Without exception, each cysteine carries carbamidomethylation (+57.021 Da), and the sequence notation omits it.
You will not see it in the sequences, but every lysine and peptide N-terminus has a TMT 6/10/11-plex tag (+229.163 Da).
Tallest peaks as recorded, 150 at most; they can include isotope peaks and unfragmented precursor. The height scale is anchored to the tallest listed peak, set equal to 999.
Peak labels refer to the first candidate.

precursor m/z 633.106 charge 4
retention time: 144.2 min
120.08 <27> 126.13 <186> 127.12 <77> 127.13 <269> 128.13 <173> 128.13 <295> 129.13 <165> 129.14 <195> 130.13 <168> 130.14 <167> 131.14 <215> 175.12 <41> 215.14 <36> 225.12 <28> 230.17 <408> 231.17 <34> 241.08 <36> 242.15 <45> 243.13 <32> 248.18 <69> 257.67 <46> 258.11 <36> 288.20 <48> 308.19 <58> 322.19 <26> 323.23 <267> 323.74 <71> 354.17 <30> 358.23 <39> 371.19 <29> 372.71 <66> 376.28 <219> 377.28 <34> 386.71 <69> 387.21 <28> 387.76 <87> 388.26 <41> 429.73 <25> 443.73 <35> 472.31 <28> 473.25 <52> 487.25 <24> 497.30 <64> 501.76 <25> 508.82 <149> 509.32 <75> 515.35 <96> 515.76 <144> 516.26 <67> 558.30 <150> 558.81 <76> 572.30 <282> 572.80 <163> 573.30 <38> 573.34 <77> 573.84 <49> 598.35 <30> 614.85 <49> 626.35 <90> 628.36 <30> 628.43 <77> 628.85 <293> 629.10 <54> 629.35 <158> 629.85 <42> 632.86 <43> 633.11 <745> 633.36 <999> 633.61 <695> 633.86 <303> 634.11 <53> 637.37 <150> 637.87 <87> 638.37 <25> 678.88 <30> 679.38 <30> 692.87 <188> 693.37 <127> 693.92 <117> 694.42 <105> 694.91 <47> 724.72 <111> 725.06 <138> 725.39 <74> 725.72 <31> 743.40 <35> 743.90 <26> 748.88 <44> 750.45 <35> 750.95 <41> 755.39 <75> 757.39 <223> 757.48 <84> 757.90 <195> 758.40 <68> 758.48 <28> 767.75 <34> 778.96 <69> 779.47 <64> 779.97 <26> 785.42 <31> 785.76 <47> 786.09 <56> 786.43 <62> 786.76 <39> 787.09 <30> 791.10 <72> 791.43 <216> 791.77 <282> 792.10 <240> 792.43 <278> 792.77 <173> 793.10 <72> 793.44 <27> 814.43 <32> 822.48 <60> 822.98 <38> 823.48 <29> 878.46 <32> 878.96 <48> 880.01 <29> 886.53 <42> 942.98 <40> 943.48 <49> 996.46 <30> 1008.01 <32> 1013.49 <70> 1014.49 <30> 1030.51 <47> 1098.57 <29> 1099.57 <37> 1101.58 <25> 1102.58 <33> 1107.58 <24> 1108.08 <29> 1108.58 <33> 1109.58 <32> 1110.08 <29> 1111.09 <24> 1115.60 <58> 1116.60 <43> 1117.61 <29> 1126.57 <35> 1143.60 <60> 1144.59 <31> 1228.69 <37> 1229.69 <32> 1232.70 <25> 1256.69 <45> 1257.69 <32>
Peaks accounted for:
  126.13 reporter
  127.12 reporter
  127.13 reporter
  128.13 reporter
  128.13 reporter
  129.13 reporter
  129.14 reporter
  130.13 reporter
  130.14 reporter
  131.14 reporter
  215.14 internal EL-CO
  225.12 internal EL-H2O
  230.17 whole tag
  231.17 whole tag 13C
  242.15 internal LQ
  243.13 internal EL
  257.67 b3^2+
  258.11 internal QE
  322.19 b4^2+
  323.23 y3^2+
  323.74 y3^2+ 13C
  358.23 b2
  371.19 internal LQE
  376.28 y1
  377.28 y1 13C
  386.71 b5^2+
  387.21 b5^2+ 13C
  387.76 y4^2+
  388.26 y4^2+ 13C
  443.73 b6^2+
  487.25 b7^2+
  497.30 b3-NH3
  508.82 y6^2+
  509.32 y6^2+ 13C
  515.35 y2-NH3
  515.76 b8^2+
  516.26 b8^2+ 13C
  572.30 b9^2+
  572.80 b9^2+ 13C
  573.30 b9^2+ 13C2
  573.34 y7^2+
  573.84 y7^2+ 13C
  626.35 b4-NH3
  628.36 y8-H2O^2+
  628.43 y3-NH3
  628.85 b10^2+
  629.35 b10^2+ 13C
  629.85 b10^2+ 13C2
  633.11 parent^4+
  633.36 parent^4+ 13C
  633.61 parent^4+ 13C2
  633.86 parent^4+ 13C3
  637.37 y8^2+
  637.87 y8^2+ 13C
  638.37 y8^2+ 13C2
  692.87 b11^2+
  693.37 b11^2+ 13C
  748.88 b12-NH3^2+
  750.45 y10^2+
  750.95 y10^2+ 13C
  755.39 b5-NH3
  757.39 b12^2+
  757.48 y4-NH3
  757.90 b12^2+ 13C
  758.40 b12^2+ 13C2
  758.48 y4-NH3 13C
  778.96 y11^2+
  779.47 y11^2+ 13C
  779.97 y11^2+ 13C2
  822.48 y12^2+
  822.98 y12^2+ 13C
  823.48 y12^2+ 13C2
  878.46 b14^2+
  878.96 b14^2+ 13C
  886.53 y5-NH3
  942.98 b15^2+
  943.48 b15^2+ 13C
  1013.49 b8-NH3
  1014.49 b8-NH3 13C
  1030.51 b8
  1115.60 a9
  1116.60 a9 13C
  1117.61 a9 13C2
  1126.57 b9-NH3
  1143.60 b9
  1144.59 b9 13C
  1256.69 b10
  1257.69 b10 13C
Candidate: GAREENSGLLQELEELRK
Estimated confidence: 0.99
Chemical formula: C102[13C]8H187N29[15N]2O36; Theoretical neutral mass: 2528.3964 Da; Intensity explained: 73%; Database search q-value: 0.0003; From protein: CAP-Gly domain-containing linker protein 1 (CLIP1, P30622); Position in protein: 1060-1077; Species: Homo sapiens; Observed mass: 2528.395 Da; Stretches of unproven order: G1-A2, L13-E14, L16-R17

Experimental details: The material is from Homo sapiens. Sample details: material: lung tissue; clinical group: never-smoker lung adenocarcinoma without EGFR or ALK alteration; extract: tryptic peptides, high-pH reversed-phase fraction, global proteome; fraction: 5. Proteolysis: trypsin. Fragment spectra were generated by HCD and measured on Q Exactive.